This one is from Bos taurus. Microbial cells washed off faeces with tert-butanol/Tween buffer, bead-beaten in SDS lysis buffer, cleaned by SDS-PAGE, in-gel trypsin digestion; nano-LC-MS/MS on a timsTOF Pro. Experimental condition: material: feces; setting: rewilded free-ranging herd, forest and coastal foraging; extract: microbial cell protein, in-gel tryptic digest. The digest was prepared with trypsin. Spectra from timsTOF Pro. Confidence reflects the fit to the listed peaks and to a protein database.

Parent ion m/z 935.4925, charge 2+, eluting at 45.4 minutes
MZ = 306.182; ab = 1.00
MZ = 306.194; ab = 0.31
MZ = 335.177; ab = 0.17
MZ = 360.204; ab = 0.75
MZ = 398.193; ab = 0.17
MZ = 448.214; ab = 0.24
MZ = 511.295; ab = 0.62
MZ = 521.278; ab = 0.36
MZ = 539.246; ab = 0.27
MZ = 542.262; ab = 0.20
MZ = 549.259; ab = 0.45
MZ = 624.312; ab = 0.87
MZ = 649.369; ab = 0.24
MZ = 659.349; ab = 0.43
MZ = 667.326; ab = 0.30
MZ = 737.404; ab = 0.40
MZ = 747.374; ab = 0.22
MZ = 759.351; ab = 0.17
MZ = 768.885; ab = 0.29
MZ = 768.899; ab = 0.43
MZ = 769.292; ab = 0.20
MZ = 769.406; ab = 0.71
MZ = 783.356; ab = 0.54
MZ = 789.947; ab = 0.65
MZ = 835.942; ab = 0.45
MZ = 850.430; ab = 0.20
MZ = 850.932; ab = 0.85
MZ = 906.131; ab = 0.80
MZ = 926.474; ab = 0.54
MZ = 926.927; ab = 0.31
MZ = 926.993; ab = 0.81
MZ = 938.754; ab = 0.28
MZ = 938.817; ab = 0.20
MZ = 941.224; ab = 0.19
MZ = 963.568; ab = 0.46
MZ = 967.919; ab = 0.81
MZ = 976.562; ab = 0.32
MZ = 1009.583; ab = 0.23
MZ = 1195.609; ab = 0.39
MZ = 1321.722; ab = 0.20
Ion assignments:
- y3 +NAR, 360.204
- y5 +YT, 624.312
- y6 +L, 737.404
- y8 +LL, 963.568
- y11 +KDD, 1321.722
- y13²⁺ +NT, 768.899
- y14²⁺ +Y, 850.430
- b3 +[Carbamidomethyl]-LYN, 448.214
- b4 +T, 549.259
- b5-H2O, 659.349
- b12-NH3²⁺, 747.374
- a2, 306.182
- a4, 521.278
- p-H2O²⁺, 926.474
- p-NH3²⁺, 926.993
- y13²⁺ M+1, 769.406
ID: [Carbamidomethyl]-LYNTKDDLLLYTNAR
Assignment confidence: 90%
Modified residues: carbamidomethylation on the N-terminus
Elemental formula: C83H132N22O27
Precursor error: +3.9 ppm
Cleavages seen: 8 of 14
Source protein: Olfactomedin 4 (OLFM4, F1MVJ8)
Location: 335-349
Residues whose order the peaks leave open: K5-D7, Y11-T12, N13-R15